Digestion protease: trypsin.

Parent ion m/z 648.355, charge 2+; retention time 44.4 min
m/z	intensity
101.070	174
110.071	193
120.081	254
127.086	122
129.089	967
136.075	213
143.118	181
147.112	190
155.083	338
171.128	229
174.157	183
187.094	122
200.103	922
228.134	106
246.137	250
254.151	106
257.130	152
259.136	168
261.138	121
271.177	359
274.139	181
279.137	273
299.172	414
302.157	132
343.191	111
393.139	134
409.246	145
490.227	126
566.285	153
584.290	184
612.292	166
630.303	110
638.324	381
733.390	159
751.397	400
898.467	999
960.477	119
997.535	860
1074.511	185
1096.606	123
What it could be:
#1 GAAVVFINDYVK	near certain
Elemental formula: C61H94N14O17; Intensity explained: 52%; Cleavages seen: 6 of 11; Precursor neutral mass: 1294.695 Da
Identified fragments:
101.070	174	a2
110.071	193	?
120.081	254	Imm-F
127.086	122	?
129.089	967	?
136.075	213	Imm-Y
143.118	181	?
147.112	190	y1
155.083	338	?
171.128	229	?
174.157	183	?
187.094	122	?
200.103	922	b3
228.134	106	IN internal
246.137	250	?
254.151	106	?
257.130	152	?
259.136	168	?
261.138	121	?
271.177	359	a4
274.139	181	?
279.137	273	?
299.172	414	b4
302.157	132	?
343.191	111	?
393.139	134	NDY internal
409.246	145	y3
490.227	126	FIND internal
566.285	153	?
584.290	184	?
612.292	166	?
630.303	110	?
638.324	381	?
733.390	159	y6-H2O
751.397	400	y6
898.467	999	y7
960.477	119	?
997.535	860	y8
1074.511	185	?
1096.606	123	y9